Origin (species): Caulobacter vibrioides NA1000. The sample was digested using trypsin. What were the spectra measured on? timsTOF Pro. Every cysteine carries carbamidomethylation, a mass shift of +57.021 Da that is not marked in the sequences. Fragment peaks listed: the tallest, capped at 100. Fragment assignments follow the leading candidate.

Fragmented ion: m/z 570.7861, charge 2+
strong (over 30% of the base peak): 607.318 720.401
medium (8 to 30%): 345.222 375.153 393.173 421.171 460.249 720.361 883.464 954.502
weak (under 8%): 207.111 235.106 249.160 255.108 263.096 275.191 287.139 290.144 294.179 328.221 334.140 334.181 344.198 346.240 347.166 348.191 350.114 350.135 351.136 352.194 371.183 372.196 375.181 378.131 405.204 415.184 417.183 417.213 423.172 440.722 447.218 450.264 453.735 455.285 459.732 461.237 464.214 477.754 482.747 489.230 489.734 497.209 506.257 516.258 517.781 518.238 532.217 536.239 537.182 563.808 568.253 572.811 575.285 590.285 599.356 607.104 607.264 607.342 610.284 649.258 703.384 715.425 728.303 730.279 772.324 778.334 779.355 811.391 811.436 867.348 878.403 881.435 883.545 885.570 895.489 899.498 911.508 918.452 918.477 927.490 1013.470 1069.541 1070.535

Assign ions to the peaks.
y(3) +AVR (345.222), y(4) +D (460.249), y(5) +F (607.318), y(6) +I (720.401), y(7) +Y (883.464), y(8) +A (954.502), y(8)++ (477.754), b(4) (421.171), y(6)-NH3++ (352.194), b(7)-H2O (778.334), a(4) (393.173), internal-AY-CO (207.111), internal-AY (235.106), internal-FDA (334.140), internal-AYI (348.191), internal-DAY (350.135)

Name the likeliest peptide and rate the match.
ADAYIFDAVR (high, 99%)

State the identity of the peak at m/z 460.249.
The signal at m/z 460.249 is annotated y(4): the last 4 residues (DAVR), charge 1+.

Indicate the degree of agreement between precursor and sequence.
Calculated m/z: 570.7878; error: -3.0 ppm.

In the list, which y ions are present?
y3, y4, y5, y6, y7 and y8.